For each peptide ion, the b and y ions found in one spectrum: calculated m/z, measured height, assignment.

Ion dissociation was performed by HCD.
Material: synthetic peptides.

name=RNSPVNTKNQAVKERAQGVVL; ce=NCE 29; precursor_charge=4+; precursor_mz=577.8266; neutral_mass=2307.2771
132.102=222 y1
228.122=12 b4^2
231.170=116 y2
277.656=12 b5^2
358.183=43 b3
554.305=47 b5
570.299=46 b10^2
605.818=48 b11^2
641.349=64 b17^3
655.352=32 b12^2
660.356=245 b18^3
668.347=31 b6
693.379=1000 b19^3
706.404=21 y13^2
726.401=479 b20^3
877.997=29 y16^2
897.490=25 b8
990.030=18 b18^2
1039.564=42 b19^2
$$$$

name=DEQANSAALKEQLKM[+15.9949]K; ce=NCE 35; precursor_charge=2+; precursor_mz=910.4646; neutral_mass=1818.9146
147.113=120 y1
245.077=762 b2
294.148=674 y2
373.135=1000 b3
422.243=194 y3
444.173=572 b4
535.327=142 y4
645.247=149 b6
688.882=133 y12^2
787.322=100 b8
792.428=260 y6
837.412=110 b15^2
920.523=272 y7
1033.607=164 y8
1104.645=207 y9
1175.682=123 y10
1262.714=143 y11
$$$$

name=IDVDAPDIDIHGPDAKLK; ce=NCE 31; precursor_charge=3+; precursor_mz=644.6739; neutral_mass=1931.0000
147.113=282 y1
229.118=732 b2
260.197=185 y2
388.292=38 y3
443.214=54 b4
459.329=161 y4
603.846=168 y11^2
661.359=57 y12^2
671.409=61 y6
709.886=1000 y13^2
728.430=348 y7
745.404=559 y14^2
802.918=453 y15^2
836.912=97 b16^2
852.452=330 y16^2
865.489=267 y8
909.965=284 y17^2
978.573=101 y9
1093.600=138 y10
1321.711=39 y12
1418.764=93 y13
$$$$

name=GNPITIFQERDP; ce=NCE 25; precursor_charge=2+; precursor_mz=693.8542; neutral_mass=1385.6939
116.071=283 y1
172.072=60 b2
231.098=81 y2
269.124=159 b3
382.208=129 b4
387.199=75 y3
483.256=87 b5
516.241=89 y4
596.340=65 b6
608.322=1000 y10^2
636.323=100 b11^2
644.300=138 y5
791.368=393 y6
904.452=208 y7
1005.500=582 y8
1118.584=84 y9
1215.637=78 y10
$$$$

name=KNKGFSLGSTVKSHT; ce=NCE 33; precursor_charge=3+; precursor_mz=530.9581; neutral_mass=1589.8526
120.066=1000 y1
243.145=42 b2
257.124=48 y2
286.164=12 y5^2
336.687=22 y6^2
344.156=52 y3
380.203=25 y7^2
388.227=19 b7^2
408.714=40 y8^2
465.256=16 y9^2
472.251=50 y4
510.777=6 b10^2
571.320=44 y5
575.330=9 b5
610.817=21 y12^2
662.362=21 b6
672.367=37 y6
674.865=32 y13^2
731.886=31 y14^2
736.404=17 b14^2
759.400=19 y7
775.446=10 b7
816.421=61 y8
$$$$